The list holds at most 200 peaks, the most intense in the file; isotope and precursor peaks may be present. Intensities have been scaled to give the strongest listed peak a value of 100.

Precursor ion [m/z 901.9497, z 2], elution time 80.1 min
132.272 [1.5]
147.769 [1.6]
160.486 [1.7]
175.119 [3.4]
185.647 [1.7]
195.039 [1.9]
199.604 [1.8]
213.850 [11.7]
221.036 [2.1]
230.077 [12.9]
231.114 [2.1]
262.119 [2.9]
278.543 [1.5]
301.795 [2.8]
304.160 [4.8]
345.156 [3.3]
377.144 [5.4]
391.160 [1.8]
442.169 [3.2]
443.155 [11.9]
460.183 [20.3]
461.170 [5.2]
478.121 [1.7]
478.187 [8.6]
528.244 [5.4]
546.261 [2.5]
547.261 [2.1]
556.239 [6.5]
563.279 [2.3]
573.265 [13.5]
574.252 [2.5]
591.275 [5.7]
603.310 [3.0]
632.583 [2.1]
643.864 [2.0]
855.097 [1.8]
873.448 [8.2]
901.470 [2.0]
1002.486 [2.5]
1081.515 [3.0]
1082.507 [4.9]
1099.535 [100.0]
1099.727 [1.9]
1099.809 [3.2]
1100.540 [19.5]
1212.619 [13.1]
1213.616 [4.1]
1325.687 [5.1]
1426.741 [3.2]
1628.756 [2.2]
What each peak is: 175.119 [y1 +R], 304.160 [y2 +E], 603.310 [y5 +GIE], 873.448 [y8 +GVN], 1002.486 [y9 +E], 1099.535 [y10 +P], 1212.619 [y11 +I], 1325.687 [y12 +L], 1426.741 [y13 +T], 230.077 [b2 +DN], 377.144 [b3 +F], 478.187 [b4 +T], 591.275 [b5 +L], 1628.756 [b15], 1081.515 [y10-H2O], 1082.507 [y10-NH3], 460.183 [b4-H2O], 461.170 [b4-NH3], 573.265 [b5-H2O], 574.252 [b5-NH3], 563.279 [a5], 262.119 [internal NF], 1100.540 [y10 iso1], 1213.616 [y11 iso1]
Candidates, best first:
  DNFTLIPEGVNGIEER	near certain
Formula: C78H123N21O28
Calculated mass: 1801.8846 Da
Observed mass: 1801.885 Da

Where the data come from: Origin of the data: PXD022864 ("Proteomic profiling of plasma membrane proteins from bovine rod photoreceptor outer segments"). The study's record names Bos taurus and Mus musculus. Conditions of this sample: material: retina serial section; section number: 6. Enzyme: trypsin. Data were collected with HCD fragmentation on Q Exactive HF.